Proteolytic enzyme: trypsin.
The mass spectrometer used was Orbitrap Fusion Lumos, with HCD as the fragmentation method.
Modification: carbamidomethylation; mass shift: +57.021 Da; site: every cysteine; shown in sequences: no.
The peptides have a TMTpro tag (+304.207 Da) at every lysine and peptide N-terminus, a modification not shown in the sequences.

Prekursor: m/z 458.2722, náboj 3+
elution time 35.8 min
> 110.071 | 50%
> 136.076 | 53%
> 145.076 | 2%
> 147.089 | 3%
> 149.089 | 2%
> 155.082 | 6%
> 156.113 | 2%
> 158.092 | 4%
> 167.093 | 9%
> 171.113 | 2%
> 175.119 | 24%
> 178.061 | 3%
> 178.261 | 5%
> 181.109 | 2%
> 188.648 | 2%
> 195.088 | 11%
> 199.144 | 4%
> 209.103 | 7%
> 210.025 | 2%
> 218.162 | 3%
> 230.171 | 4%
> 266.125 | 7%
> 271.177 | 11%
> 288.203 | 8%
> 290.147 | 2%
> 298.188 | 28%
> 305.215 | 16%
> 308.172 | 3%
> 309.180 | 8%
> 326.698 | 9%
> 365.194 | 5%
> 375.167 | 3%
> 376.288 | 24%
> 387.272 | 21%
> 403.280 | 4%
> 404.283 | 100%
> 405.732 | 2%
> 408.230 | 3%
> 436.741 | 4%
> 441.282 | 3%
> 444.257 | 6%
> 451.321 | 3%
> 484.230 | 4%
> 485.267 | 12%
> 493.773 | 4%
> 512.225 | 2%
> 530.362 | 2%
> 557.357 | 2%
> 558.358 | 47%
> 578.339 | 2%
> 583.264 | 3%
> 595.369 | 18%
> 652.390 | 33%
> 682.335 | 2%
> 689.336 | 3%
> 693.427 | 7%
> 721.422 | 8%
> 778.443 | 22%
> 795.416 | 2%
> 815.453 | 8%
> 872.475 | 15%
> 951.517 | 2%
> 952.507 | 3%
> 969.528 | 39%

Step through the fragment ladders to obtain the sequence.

Charge 3+ and m/z 458.2722 put the neutral mass of the precursor at 1371.795 Da.

Starting from water plus a proton (19.018), the y series reads from the C-terminus:
y1 175.119: +156.101 = R
y2 288.203: +113.084 = L/I
y3 387.272: +99.069 = V
y5 595.369: +208.097 = a gap that may be A + H (this step gives no order)
y6 652.390: +57.021 = G
y7 815.453: +163.063 = Y
y8 872.475: +57.022 = G
y9 969.528: +97.053 = P
Going from the last y ion to the whole peptide (MH+): 403.27 = V with the terminal +304.21

Stepping through the b ions from the N-terminus, beginning from a proton (1.007):
b1 404.283: +403.276 = V with the terminal +304.21
b3 558.358: +154.075 = a gap that may be G + P (this step gives no order)
b4 721.422: +163.064 = Y
b5 778.443: +57.021 = G

Putting the steps together: VPGYG[208.097]VLR. This is not a full sequence. Leu and Ile weigh the same, so both are written L.

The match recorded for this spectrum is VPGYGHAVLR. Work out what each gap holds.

The gap of 208.097 is HA, calculated 208.096.
Its calculated mass is 1371.795 Da, and the precursor gives 1371.795.

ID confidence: 99%
Marked peaks: 175.119 (y1) | 288.203 (y2) | 387.272 (y3) | 595.369 (y5) | 298.188 (y5(2+)) | 652.390 (y6) | 326.698 (y6(2+)) | 815.453 (y7) | 408.230 (y7(2+)) | 872.475 (y8) | 436.741 (y8(2+)) | 969.528 (y9) | 485.267 (y9(2+)) | 404.283 (b1) | 558.358 (b3) | 721.422 (b4) | 778.443 (b5) | 493.773 (b7(2+)) | 158.092 (y1-17) | 271.177 (y2-17) | 441.282 (y4-17) | 578.339 (y5-17) | 952.507 (y9-17) | 376.288 (a1) | 530.362 (a3) | 693.427 (a4) | 155.082 (internal PG) | 167.093 (internal GH-28) | 171.113 (internal AV) | 181.109 (internal HA-28) | 195.088 (internal GH) | 209.103 (internal HA) | 266.125 (internal GHA) | 308.172 (internal HAV) | 365.194 (internal GHAV) | 375.167 (internal PGYG) | 512.225 (internal PGYGH) | 583.264 (internal PGYGHA) | 110.071 (immonium H) | 136.076 (immonium Y) | 305.215 (whole tag)